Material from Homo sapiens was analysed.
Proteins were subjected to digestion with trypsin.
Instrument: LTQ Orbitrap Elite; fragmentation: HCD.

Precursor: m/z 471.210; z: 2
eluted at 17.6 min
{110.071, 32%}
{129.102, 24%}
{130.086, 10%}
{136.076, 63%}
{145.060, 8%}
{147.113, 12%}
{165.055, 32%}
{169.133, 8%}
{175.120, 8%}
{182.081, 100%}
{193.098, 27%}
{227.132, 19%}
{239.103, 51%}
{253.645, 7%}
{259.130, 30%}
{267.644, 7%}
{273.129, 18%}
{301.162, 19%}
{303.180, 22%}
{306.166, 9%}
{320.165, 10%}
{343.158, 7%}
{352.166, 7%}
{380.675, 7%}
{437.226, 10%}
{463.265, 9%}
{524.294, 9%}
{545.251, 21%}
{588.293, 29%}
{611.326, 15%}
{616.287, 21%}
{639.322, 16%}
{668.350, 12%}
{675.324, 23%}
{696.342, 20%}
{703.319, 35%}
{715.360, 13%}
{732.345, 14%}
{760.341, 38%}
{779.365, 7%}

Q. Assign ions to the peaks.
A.
- 182.081: y1 +Y
- 239.103: y2 +G
- 145.060: b2 +SG
- 301.162: b3 +R
- 545.251: b5 +PM[+15.9949]
- 273.129: b5(2+)
- 616.287: b6 +A
- 703.319: b7 +S
- 352.166: b7(2+)
- 760.341: b8 +G
- 380.675: b8(2+)
- 639.322: b7-CH4SO
- 343.158: b7-H2O(2+)
- 696.342: b8-CH4SO
- 588.293: a6
- 675.324: a7
- 732.345: a8
- 136.076: imm Y

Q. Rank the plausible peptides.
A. SGRPM[+15.9949]ASGY - 0.99

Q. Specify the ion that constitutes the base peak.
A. For m/z 182.081, the assignment is y1: the last residue (Y), charge 1+.